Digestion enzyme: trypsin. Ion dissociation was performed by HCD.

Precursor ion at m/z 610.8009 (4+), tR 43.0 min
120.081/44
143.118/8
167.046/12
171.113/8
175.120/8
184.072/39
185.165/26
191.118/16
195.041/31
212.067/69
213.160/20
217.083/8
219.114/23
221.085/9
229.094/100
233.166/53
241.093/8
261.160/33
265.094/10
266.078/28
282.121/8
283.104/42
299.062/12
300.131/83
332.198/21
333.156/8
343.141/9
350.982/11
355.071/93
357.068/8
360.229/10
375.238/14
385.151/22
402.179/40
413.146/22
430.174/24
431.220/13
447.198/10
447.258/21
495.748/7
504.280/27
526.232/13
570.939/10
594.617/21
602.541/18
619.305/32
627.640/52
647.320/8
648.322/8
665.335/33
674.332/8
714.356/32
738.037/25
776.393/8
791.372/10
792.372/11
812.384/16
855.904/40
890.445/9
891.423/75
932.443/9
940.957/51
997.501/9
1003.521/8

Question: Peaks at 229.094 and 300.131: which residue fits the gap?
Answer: The two peaks differ by 71.037; this matches alanine (A), residue mass 71.037.

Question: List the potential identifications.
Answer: NNAFIVASFENKDENKDEISR
Match probability: 0.99

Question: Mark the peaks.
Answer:
120.081 → imm. F
143.118 → internal-VA-CO
171.113 → internal-VA
175.120 → y1+
185.165 → internal-IV-CO
191.118 → internal-AF-CO
212.067 → b2-NH3+
213.160 → internal-IV
219.114 → internal-AF
229.094 → b2+
233.166 → internal-FI-CO
261.160 → internal-FI
282.121 → b3-H2O+
283.104 → b3-NH3+
300.131 → b3+
332.198 → internal-AFI
333.156 → internal-NAF
360.229 → internal-FIV
375.238 → y3+
430.174 → b4-NH3+
447.198 → b4+
495.748 → y8++
504.280 → y4+
570.939 → y14+++
594.617 → y15+++
619.305 → y5+
627.640 → y16+++
665.335 → y17+++
674.332 → y11++
714.356 → y18+++
738.037 → y19+++
812.384 → y13++
855.904 → y14++
891.423 → y15++
932.443 → y16-NH3++
940.957 → y16++
997.501 → y17++